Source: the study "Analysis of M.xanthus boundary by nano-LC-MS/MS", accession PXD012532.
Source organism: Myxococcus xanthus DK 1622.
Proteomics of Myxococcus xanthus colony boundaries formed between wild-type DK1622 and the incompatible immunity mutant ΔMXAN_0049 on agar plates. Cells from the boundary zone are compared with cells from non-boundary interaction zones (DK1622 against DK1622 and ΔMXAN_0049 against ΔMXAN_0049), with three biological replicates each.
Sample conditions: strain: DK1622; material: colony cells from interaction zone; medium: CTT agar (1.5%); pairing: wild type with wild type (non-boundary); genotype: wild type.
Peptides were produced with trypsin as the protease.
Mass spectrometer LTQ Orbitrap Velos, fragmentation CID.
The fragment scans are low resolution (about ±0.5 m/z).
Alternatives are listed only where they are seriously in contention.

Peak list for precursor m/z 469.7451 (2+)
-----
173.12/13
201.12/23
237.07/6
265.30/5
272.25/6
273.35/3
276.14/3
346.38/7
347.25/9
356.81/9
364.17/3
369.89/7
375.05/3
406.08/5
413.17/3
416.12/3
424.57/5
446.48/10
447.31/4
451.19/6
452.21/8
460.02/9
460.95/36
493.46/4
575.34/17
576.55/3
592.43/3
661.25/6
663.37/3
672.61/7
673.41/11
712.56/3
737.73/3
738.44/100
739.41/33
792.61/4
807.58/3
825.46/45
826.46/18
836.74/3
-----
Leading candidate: ISYEVAEK
Certainty: very high
Also possible: none
Calculated mass: 937.4757 Da
Precursor error: -0.0 ppm
Bonds covered: 6 of 7
Protein: Porin (MXAN_5855, Q1D031)
Residues: 125-132
Neutral mass: 937.476 Da
Termini: one end was not made by the enzyme
Peaks accounted for: 173.12 (a2), 201.12 (b2), 276.14 (y2), 347.25 (y3), 364.17 (b3), 369.89 (y6^2+), 446.48 (y4), 447.31 (y4 iso1), 460.95 (precursor-H2O^2+), 575.34 (y5), 592.43 (b5), 663.37 (b6), 738.44 (y6), 739.41 (y6 iso1), 825.46 (y7), 826.46 (y7 iso1)